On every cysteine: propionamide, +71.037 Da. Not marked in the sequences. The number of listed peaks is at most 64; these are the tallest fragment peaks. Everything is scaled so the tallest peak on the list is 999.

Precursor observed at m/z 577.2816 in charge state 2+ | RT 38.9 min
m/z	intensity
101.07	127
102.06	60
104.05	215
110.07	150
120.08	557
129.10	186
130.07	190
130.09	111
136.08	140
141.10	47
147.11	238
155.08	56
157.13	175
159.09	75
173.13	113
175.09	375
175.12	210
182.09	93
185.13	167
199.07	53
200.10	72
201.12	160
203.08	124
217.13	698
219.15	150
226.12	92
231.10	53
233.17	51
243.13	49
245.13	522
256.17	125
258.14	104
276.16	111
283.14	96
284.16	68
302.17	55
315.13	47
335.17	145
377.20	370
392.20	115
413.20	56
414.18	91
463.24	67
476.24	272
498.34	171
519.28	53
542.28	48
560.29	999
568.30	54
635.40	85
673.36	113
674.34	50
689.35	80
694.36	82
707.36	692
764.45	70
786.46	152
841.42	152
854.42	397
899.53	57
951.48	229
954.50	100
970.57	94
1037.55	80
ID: MAPFFPQGMK - secure, 99%
Modifications: none
Theoretical neutral mass: 1152.5460 Da
Mass error: +2.3 ppm
Share of listed intensity explained: 59%
Bond coverage: 7 of 9
Order not shown by the fragments: M1-A2, G8-M9
Interpreted peaks:
101.07	Q immonium
104.05	M immonium
120.08	F immonium
129.10	y(1)-18
130.09	y(1)-17
147.11	y(1)
175.09	a(2)
203.08	b(2)
217.13	internal-PF-28
226.12	internal-PQ
245.13	internal-PF
283.14	internal-PQG
335.17	y(3)
392.20	internal-PFF
414.18	internal-PQGM
463.24	y(4)
476.24	y(8)^2
560.29	y(5)
707.36	y(6)
854.42	y(7)
951.48	y(8)
Likely co-fragmented peptide: ALALLEQQLR (2+), giving y(1) 175.12, b(2) 185.13, b(3) 256.17, y(5) 673.36, y(7) 899.53, y(8) 970.57

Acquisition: Proteolytic enzyme: trypsin. The experiment used Q Exactive as its mass spectrometer.